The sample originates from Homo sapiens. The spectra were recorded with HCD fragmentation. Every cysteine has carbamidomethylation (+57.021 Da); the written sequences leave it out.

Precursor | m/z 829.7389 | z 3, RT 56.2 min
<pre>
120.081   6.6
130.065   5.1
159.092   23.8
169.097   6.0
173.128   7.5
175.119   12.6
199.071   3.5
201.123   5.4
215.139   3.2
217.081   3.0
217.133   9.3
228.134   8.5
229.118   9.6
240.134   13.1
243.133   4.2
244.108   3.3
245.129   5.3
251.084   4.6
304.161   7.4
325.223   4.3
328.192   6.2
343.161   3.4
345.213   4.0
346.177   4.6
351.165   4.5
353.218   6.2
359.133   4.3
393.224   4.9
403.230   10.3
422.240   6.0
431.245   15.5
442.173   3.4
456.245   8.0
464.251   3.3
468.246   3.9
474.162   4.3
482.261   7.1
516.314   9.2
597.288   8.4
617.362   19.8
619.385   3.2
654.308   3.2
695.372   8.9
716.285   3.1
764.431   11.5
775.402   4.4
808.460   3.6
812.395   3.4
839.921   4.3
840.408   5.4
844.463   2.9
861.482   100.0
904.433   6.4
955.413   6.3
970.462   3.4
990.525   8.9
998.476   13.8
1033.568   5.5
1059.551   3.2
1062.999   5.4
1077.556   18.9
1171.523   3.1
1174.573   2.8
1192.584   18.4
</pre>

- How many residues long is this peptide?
  22 residues.

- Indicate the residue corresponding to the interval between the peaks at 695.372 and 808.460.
  The gap equals 113.088 and corresponds to leucine or isoleucine (L/I), which has a residue mass of 113.084.

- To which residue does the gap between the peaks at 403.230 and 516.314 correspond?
  Gap of 113.084 observed, consistent with residue mass 113.084 for leucine or isoleucine (L/I).

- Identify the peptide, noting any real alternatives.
  #1 LDVQPAALEDGWDSEPFTLVER - 0.99

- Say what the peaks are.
  175.119 y1
304.161 y2
403.230 y3
516.314 y4
617.362 y5
764.431 y6
861.482 y7
431.245 y7^2+
990.525 y8
1077.556 y9
1192.584 y10
229.118 b2
456.245 b4
695.372 b7
808.460 b8
844.463 y7-NH3
422.240 y7-H2O^2+
1059.551 y9-H2O
1174.573 y10-H2O
201.123 a2
169.097 internal PA
199.071 internal SE-H2O
215.139 internal TL
217.081 internal SE
217.133 internal PF-CO
228.134 internal VQ
240.134 internal PAA
243.133 internal LE
244.108 internal GW
245.129 internal PF
343.161 internal DVQ
346.177 internal PFT
353.218 internal PAAL
359.133 internal DGW
474.162 internal DGWD
482.261 internal PAALE
597.288 internal PAALED
120.081 imm(F)
159.092 imm(W)